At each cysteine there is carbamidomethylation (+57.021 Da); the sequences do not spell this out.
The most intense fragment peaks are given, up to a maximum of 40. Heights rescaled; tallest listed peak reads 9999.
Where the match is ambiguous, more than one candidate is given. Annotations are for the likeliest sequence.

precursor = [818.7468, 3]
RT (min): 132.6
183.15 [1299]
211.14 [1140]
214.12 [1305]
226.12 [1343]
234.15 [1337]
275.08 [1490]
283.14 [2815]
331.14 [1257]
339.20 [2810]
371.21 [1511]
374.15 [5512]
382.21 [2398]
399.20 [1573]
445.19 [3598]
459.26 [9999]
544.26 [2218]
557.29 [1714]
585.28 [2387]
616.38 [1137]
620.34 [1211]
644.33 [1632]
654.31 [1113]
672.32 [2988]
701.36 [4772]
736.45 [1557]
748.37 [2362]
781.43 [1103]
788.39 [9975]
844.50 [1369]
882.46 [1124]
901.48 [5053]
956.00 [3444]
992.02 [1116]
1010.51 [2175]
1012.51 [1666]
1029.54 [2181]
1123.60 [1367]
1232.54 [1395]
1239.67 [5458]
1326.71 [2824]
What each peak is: 234.15 [y(2) +SK], 459.26 [y(4) +PQ], 644.33 [y(6) +GQ], 701.36 [y(7) +G], 788.39 [y(8) +S], 901.48 [y(9) +I], 1029.54 [y(10) +Q], 1239.67 [y(12) +PL], 620.34 [y(12)²⁺], 1326.71 [y(13) +S], 956.00 [y(18)²⁺], 214.12 [b(2) +VN], 374.15 [b(3) +C], 544.26 [b(5) +VA], 1012.51 [y(10)-NH3], 183.15 [PL-CO internal], 211.14 [PL internal], 226.12 [QP internal], 275.08 [NC internal], 283.14 [GQP internal], 331.14 [CVA internal], 339.20 [PLQ internal], 399.20 [PGPF internal], 445.19 [NCVA internal], 585.28 [PGPFW internal], 672.32 [PGPFWS internal]
Best candidate: VNCVAPGPFWSPLQISGGQPQSK [98%]
Mods: only the fixed ones | Precursor mass error: +1.0 ppm | Matched intensity: 79% | Bonds covered: 12 of 22 | Measured neutral mass: 2453.219 Da

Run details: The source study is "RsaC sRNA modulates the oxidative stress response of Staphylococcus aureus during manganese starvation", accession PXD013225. organism=Staphylococcus aureus. Sample details: material: cytoplasmic proteins; method: label-free nanoLC-MS/MS. Enzyme: trypsin.